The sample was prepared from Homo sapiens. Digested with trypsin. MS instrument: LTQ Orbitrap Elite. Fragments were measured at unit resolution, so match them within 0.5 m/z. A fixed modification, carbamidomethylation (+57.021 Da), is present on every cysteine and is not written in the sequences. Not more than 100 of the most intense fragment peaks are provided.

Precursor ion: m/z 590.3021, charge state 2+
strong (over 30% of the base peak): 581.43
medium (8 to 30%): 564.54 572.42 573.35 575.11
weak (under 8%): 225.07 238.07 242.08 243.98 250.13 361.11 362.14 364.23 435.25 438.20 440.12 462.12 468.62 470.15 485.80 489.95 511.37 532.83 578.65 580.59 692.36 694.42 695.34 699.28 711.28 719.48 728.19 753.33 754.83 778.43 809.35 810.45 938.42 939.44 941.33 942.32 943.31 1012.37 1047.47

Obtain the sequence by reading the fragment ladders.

The 2+ precursor at m/z 590.3021 corresponds to a neutral mass of 1178.590 Da.

y series from the C-terminal end, starting value H2O + H+ (19.018):
y2 250.13: +231.11 = a gap that fits A + C(+57.02) (order open)
y3 364.23: +114.10 = N
y4 435.25: +71.02 = A
y5 564.54: +129.29 = E
y6 695.34: +130.80 = M
y7 809.35: +114.01 = N
y8 938.42: +129.07 = E
Remainder from the last y ion to MH+: 241.18 = a gap that fits K/Q + L/I (order open)

Reading, N- to C-terminus: [gap 241.18]ENMEAN[gap 231.11] (unresolved stretches are given as masses).

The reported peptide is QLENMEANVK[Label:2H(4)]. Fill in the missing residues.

Gap 241.18 -> QL (241.143)
Gap 231.11 -> VK[Label:2H(4)] (231.188)
Whole peptide: calculated 1178.590 Da, measured 1178.590.

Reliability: 99%
Annotated peaks: 250.13 -> y2, 364.23 -> y3, 435.25 -> y4, 564.54 -> y5, 581.43 -> prec-H2O(2+), 695.34 -> y6, 809.35 -> y7, 810.45 -> y7 M+1, 938.42 -> y8, 939.44 -> y8 M+1